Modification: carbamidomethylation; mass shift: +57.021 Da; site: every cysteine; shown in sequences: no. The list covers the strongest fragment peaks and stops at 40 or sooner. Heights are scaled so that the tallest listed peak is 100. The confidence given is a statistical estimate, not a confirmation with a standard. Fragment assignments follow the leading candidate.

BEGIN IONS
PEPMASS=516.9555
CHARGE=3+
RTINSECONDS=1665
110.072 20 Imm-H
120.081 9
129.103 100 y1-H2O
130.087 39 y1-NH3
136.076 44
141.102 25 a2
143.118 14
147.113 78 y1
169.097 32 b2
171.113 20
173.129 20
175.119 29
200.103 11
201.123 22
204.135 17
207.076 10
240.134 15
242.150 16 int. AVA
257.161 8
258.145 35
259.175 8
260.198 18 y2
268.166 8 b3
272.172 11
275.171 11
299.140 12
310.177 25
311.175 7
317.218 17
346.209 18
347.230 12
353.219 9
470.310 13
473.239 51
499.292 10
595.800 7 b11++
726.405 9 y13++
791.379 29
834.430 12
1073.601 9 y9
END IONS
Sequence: PAVAHTAEREQVIK - high
Modifications: none
Elemental formula: C67H113N21O21
Intensity explained: 42%
Bonds covered: 7 of 13
Precursor neutral mass: 1547.845 Da
Stretches of unproven order: A4-H5, T6-Q11

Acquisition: In terms of species, the sample is from Homo sapiens. Sample details: material: cell line; strain: COV318. The proteins were cleaved with trypsin. Precursors were fragmented using HCD.